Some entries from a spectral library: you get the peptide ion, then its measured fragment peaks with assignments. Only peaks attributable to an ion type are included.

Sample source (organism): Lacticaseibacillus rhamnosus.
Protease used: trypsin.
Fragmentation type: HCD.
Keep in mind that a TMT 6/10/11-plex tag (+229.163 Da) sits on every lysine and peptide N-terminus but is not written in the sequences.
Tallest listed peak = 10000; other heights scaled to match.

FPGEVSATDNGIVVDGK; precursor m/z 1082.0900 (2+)
230.170 [10000] = tag ion
284.125 [1440] = int PGE
349.244 [2950] = a1
376.276 [1812] = y1
377.239 [8753] = b1
433.297 [9710] = y2
548.325 [2234] = y3
647.393 [1662] = y4
746.457 [1457] = y5
759.427 [1551] = b5
1030.607 [2302] = y8
1073.585 [3060] = prec-NH3 2+
1404.762 [2412] = y12
1730.861 [1398] = b15
Estimated probability: 0.99

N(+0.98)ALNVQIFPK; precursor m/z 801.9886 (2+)
230.170 [10000] = tag ion
345.198 [604] = b1
376.276 [1238] = y1
416.235 [828] = b2
473.328 [2874] = y2
529.319 [911] = b3
620.397 [1062] = y3
643.363 [953] = b4
733.477 [538] = y4
742.428 [845] = b5
793.472 [668] = prec-NH3 2+
861.545 [574] = y5
870.491 [2194] = b6
983.573 [801] = b7
1074.651 [431] = y7
1130.636 [839] = b8
Estimated probability: 0.99

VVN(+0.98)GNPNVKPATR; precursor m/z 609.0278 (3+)
175.119 [3813] = y1
230.170 [10000] = tag ion
301.243 [1248] = a1
329.239 [2536] = b1
400.312 [1063] = a2
428.307 [1768] = b2
444.257 [2818] = y4
543.334 [7139] = b3
556.342 [2842] = y8 2+
556.848 [3021] = y8 2+ iso1
603.022 [1371] = prec-H2O 3+
603.353 [2646] = prec-NH3 3+
641.874 [8695] = y10 2+
691.412 [2334] = b9 2+
699.389 [2462] = y11 2+
714.399 [3590] = b5
748.925 [1380] = y12 2+
Estimated probability: 0.99